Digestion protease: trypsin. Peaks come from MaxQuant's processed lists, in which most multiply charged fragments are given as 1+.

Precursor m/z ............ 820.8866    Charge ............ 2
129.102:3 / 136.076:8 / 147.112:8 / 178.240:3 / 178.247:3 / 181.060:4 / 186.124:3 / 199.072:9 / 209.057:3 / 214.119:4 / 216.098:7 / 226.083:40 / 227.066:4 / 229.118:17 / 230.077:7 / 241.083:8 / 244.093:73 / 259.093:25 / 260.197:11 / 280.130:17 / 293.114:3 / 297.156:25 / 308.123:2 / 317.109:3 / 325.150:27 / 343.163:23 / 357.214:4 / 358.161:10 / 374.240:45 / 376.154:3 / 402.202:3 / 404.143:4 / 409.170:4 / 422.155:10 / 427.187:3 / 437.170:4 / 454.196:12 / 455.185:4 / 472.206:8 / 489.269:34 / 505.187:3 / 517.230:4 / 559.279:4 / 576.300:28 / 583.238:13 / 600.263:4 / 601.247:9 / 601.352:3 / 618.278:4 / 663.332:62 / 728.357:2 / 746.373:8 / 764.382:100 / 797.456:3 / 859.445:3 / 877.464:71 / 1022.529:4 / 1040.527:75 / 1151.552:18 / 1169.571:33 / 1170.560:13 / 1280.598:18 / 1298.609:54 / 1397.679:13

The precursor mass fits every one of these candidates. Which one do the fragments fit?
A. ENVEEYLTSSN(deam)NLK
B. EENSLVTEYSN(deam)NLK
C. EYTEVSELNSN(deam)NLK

ENVEEYLTSSN(deam)NLK (A). A count of matched b and y ions gives 16 for A, 6 for B and 6 for C.

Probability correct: 98%
Identified fragments: 129.102 y1-18, 136.076 imm. Y, 147.112 y1, 186.124 int(NV-28), 214.119 int(NV), 216.098 a2, 226.083 b2-18, 227.066 b2-17, 229.118 int(VE), 230.077 int(N(deam)N), 241.083 int(EE-18), 244.093 b2, 259.093 int(EE), 260.197 y2, 293.114 int(EY), 317.109 int(SN(deam)N), 325.150 b3-18, 343.163 b3, 357.214 y3-17, 358.161 int(VEE), 374.240 y3, 404.143 int(SSN(deam)N), 422.155 int(EEY), 454.196 b4-18, 472.206 b4, 489.269 y4, 559.279 y5-17, 576.300 y5, 583.238 b5-18, 601.247 b5, 663.332 y6, 746.373 y7-18, 764.382 y7, 877.464 y8, 1040.527 y9, 1151.552 y10-18, 1169.571 y10, 1280.598 y11-18, 1298.609 y11, 1397.679 y12